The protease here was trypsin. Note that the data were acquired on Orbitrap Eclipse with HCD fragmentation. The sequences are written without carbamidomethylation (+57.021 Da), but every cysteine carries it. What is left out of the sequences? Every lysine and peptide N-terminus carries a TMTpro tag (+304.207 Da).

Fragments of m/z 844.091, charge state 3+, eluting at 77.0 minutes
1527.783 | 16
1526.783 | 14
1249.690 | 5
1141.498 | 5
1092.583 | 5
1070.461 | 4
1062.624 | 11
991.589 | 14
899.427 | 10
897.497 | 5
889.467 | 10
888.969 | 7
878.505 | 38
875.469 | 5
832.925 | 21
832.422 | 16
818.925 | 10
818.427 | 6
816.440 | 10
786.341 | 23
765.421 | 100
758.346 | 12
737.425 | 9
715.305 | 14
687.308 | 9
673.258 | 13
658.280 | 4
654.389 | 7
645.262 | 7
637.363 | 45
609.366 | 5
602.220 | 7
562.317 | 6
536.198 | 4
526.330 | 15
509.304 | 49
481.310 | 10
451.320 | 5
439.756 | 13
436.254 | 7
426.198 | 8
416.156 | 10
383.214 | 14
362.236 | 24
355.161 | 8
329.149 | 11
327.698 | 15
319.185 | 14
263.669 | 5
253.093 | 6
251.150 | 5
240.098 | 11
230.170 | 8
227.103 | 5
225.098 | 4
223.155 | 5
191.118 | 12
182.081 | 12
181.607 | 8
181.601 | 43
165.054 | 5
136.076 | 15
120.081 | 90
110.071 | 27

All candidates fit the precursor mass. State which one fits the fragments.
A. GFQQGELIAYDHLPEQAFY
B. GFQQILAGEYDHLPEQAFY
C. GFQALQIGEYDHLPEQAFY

Best fit: B
Tally of matched b and y ions: 9 for A, 12 for B and 9 for C.

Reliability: 99%
What each peak is:
H immonium	110.07
F immonium	120.08
Y immonium	136.08
y1	182.08
internal HL-CO	223.16
internal DH-CO	225.10
internal PE	227.10
internal HL	251.15
internal DH	253.09
y2	329.15
internal PEQ	355.16
b1	362.24
internal YDH	416.16
internal PEQA	426.20
a2	481.31
b2	509.30
a3	609.37
b3	637.36
a4	737.43
b4	765.42
b12(2+)	832.42
b12(2+) M+1	832.93
b5	878.51
b13(2+)	888.97
b13(2+) M+1	889.47
b6	991.59
b7	1062.62
b11	1526.78
b11 M+1	1527.78